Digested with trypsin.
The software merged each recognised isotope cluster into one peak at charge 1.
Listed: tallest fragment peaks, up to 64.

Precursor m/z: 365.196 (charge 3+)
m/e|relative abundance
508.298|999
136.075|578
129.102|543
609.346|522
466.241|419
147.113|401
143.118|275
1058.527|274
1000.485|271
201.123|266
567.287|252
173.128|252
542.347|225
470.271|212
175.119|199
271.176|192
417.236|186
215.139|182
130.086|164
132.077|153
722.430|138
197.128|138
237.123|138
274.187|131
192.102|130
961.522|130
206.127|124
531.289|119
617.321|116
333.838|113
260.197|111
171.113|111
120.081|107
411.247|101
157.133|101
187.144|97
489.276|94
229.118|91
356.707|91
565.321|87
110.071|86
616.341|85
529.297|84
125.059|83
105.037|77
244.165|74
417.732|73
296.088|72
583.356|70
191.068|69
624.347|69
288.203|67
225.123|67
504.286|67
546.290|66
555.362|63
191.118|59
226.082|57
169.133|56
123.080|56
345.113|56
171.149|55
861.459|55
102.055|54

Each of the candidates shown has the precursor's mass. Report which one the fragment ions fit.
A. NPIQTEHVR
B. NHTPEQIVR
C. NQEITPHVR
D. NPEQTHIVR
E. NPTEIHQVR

C, sequence NQEITPHVR.

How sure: near certain
Marked peaks: Imm-E 102.055 | Imm-H 110.071 | y1 175.119 | y3++ 206.127 | b2-NH3 226.082 | y2 274.187 | y3 411.247 | y7-H2O++ 417.236 | y4 508.298 | y5 609.346 | y6 722.430 | y8-H2O 961.522